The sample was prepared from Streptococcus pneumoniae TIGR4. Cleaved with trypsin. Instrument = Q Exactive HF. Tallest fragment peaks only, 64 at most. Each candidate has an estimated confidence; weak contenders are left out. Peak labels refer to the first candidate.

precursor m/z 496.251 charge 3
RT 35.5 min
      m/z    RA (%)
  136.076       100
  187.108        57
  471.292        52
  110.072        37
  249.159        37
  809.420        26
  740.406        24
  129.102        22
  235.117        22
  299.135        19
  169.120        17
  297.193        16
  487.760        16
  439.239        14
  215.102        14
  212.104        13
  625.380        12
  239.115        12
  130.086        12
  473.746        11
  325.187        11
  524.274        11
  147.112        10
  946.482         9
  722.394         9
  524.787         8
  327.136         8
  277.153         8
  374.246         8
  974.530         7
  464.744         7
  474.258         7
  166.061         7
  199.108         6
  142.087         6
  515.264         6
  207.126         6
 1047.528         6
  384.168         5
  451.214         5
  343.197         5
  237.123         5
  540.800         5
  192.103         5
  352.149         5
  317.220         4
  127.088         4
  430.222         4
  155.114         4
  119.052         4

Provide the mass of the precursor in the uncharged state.
(m/z − 1.00728) × 3 = 1485.731 Da.

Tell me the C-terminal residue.
That is lysine (K).

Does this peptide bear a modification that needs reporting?
The answer is no.

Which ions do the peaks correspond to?
136.08: imm(Y), 471.29: y5, 110.07: imm(H), 249.16: a2, 809.42: y8, 129.10: y1-H2O, 235.12: internal HP, 212.10: internal PGG, 239.12: internal TH, 130.09: y1-NH3, 473.75: y9^2, 325.19: internal PGGL, 524.27: y10^2, 147.11: y1, 946.48: y9, 722.39: y7, 327.14: internal YY, 277.15: b2, 374.25: y4, 464.74: y9-H2O^2, 515.26: y10-H2O^2, 1047.53: y10, 317.22: y3

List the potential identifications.
IYYTHSNHPGGLK
How sure: high

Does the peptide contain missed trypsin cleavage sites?
No, none.

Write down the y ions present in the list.
y1, y3, y4, y5, y7, y8, y9 and y10.

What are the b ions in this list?
b2.

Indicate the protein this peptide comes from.
Large ribosomal subunit protein uL13 (rplM, A0A0H2UNF0), residues 75 to 87.